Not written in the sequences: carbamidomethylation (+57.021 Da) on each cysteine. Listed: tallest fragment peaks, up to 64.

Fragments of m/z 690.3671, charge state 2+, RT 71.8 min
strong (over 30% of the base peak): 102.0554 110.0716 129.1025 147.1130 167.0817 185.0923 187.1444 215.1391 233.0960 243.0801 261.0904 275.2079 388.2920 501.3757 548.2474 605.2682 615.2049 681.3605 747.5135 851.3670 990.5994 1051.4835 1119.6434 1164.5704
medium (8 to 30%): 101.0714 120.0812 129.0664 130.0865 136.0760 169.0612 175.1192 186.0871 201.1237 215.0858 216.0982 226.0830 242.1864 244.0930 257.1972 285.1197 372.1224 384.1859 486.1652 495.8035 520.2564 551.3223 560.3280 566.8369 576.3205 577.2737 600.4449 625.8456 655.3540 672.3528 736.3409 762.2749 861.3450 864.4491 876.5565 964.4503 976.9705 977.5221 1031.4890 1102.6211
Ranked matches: {"EMENEFVLIKK": 0.99}
Formula: C62H102N14O19S
Calculated mass: 1378.7166 Da
Precursor error: +2.2 ppm
Share of listed intensity explained: 55%
Backbone bonds with an ion: 10 of 10
Protein match: Keratin, type II cytoskeletal 8 (Krt8, P11679)
Taxon: Mus musculus
Peptide ends: one end was not made by the enzyme
Residues the ladder does not order: none
Fragment assignments:
m/z 129.1025: y1-H2O+
m/z 681.3605: p-H2O++
m/z 233.0960: a2+
m/z 275.2079: y2+
m/z 147.1130: y1+
m/z 1119.6434: y9+
m/z 747.5135: y6+
m/z 501.3757: y4+
m/z 990.5994: y8+
m/z 102.0554: a1+
m/z 615.2049: b5-H2O+
m/z 261.0904: b2+
m/z 243.0801: b2-H2O+
m/z 388.2920: y3+
m/z 130.0865: y1-NH3+
m/z 600.4449: y5+
m/z 876.5565: y7+
m/z 216.0982: internal-EN-CO
m/z 120.0812: imm F
m/z 244.0930: internal-EN
m/z 625.8456: y10++
m/z 551.3223: y9-H2O++
m/z 560.3280: y9++
m/z 762.2749: b6-H2O+
m/z 861.3450: b7-H2O+
m/z 257.1972: y2-H2O+
m/z 242.1864: internal-IK
m/z 372.1224: b3-H2O+
m/z 226.0830: internal-EN-H2O
m/z 486.1652: b4-H2O+
m/z 495.8035: y8++
m/z 1102.6211: y9-NH3+

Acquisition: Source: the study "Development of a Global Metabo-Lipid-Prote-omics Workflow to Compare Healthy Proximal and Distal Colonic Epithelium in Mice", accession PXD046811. Species sampled: Mus musculus. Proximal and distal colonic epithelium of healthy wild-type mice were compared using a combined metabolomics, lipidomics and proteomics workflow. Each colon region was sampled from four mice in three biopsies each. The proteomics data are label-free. Experimental condition: genotype: wild type; health: healthy. The protease used was trypsin. The peptide ions were fragmented by HCD; the mass spectrometer was Q Exactive HF-X.